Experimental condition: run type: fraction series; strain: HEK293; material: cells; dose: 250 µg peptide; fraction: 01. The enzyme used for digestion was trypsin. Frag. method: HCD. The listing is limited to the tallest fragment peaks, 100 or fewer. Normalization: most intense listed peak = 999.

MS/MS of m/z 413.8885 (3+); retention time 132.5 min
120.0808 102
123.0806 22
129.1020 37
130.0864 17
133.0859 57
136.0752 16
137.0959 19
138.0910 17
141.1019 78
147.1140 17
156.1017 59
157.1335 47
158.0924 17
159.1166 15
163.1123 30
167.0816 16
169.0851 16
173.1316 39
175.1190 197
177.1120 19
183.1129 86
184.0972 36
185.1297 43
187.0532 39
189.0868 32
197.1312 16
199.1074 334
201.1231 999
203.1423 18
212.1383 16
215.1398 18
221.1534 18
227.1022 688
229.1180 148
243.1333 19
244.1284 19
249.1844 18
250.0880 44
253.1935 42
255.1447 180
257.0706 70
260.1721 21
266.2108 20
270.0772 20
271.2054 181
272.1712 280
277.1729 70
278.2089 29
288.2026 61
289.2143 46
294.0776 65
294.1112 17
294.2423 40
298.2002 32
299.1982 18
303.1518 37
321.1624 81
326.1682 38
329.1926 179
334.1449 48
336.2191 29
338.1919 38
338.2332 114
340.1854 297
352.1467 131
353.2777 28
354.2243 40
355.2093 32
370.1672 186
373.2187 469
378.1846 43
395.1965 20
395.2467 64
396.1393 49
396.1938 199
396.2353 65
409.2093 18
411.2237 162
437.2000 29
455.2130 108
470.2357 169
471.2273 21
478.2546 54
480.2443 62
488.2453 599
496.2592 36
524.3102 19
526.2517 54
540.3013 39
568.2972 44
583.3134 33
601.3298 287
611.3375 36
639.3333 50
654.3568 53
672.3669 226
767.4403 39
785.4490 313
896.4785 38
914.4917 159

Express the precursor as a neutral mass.
The expression (m/z − 1.00728) × 3 evaluates to 1238.644 Da.

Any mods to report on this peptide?
None to report.

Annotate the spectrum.
175.1190 -> y1 +R | 272.1712 -> y2 +P | 373.2187 -> y3 +T | 488.2453 -> y4 +D | 601.3298 -> y5 +L | 672.3669 -> y6 +A | 785.4490 -> y7 +L | 914.4917 -> y8 +E | 229.1180 -> b2 +DL | 326.1682 -> b3 +P | 455.2130 -> b4 +E | 568.2972 -> b5 +L | 639.3333 -> b6 +A | 158.0924 -> y1-NH3 | 255.1447 -> y2-NH3 | 355.2093 -> y3-H2O | 470.2357 -> y4-H2O | 583.3134 -> y5-H2O | 654.3568 -> y6-H2O | 767.4403 -> y7-H2O | 896.4785 -> y8-H2O | 437.2000 -> b4-H2O | 201.1231 -> a2 | 540.3013 -> a5 | 611.3375 -> a6 | 157.1335 -> LA-CO internal | 185.1297 -> LA internal | 199.1074 -> TP internal | 215.1398 -> EL-CO internal | 227.1022 -> PE internal | 243.1333 -> EL internal | 340.1854 -> LPE internal | 411.2237 -> PELA internal | 524.3102 -> PELAL internal

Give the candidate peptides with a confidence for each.
DLPELALDTPR
Certainty: confident

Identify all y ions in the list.
y1, y2, y3, y4, y5, y6, y7 and y8.

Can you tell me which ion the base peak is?
The ion observed at m/z 201.1231 is a2. It represents the first 2 residues (DL), charge 1+, minus CO.